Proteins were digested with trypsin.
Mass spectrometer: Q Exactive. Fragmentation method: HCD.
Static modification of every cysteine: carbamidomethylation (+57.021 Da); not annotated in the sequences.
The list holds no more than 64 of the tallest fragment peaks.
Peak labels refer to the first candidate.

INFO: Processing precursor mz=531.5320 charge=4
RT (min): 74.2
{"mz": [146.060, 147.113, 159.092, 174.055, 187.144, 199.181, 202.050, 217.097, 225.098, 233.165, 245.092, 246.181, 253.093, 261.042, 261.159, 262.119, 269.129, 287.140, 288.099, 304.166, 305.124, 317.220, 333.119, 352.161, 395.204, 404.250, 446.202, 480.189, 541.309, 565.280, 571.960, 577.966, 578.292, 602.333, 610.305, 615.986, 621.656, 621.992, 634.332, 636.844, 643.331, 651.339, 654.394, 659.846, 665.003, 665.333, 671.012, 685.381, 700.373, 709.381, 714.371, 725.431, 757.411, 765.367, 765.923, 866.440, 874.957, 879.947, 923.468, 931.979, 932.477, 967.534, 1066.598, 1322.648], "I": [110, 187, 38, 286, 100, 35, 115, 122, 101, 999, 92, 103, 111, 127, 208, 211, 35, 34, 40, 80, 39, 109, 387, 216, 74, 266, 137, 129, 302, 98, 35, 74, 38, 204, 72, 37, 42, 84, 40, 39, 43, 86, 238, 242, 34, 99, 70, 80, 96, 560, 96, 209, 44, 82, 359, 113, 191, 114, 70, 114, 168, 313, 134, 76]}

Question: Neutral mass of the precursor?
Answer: 2122.099 Da, obtained as 4 × (m/z − 1.00728).

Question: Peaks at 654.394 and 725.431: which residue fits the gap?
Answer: They sit 71.037 apart, and that matches alanine (A) (residue mass 71.037).

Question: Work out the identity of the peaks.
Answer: y1 = 147.113 | immonium W = 159.092 | internal-HS = 225.098 | a2 = 233.165 | y2 = 246.181 | internal-DH = 253.093 | b2 = 261.159 | internal-FN = 262.119 | internal-NW(diox)-CO = 305.124 | y3 = 317.220 | internal-NW(diox) = 333.119 | internal-VDH = 352.161 | internal-HSAV = 395.204 | y4 = 404.250 | internal-NW(diox)I = 446.202 | internal-FNW(diox) = 480.189 | y5 = 541.309 | y11++ = 602.333 | y16+++ = 621.656 | y16+++ M+1 = 621.992 | y12-NH3++ = 651.339 | y6 = 654.394 | y12++ = 659.846 | y13-H2O++ = 700.373 | y13++ = 709.381 | y7 = 725.431 | y14-NH3++ = 757.411 | y14++ = 765.923 | y15-NH3++ = 866.440 | y15++ = 874.957 | y16-NH3++ = 923.468 | y16++ = 931.979 | y16++ M+1 = 932.477 | y9 = 967.534 | y10 = 1066.598

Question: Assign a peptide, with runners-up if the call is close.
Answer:
#1 LFNW(diox)IVDHVNQALHSAVK [probable]

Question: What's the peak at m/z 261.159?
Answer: m/z 261.159 is assigned as b2, that is, the first 2 residues (LF), charge 1+.

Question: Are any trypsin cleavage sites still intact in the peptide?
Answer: There are none.

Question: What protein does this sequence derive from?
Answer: Unconventional myosin-Va (Myo5a, Q99104), residues 411 to 428.

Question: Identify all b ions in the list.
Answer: b2.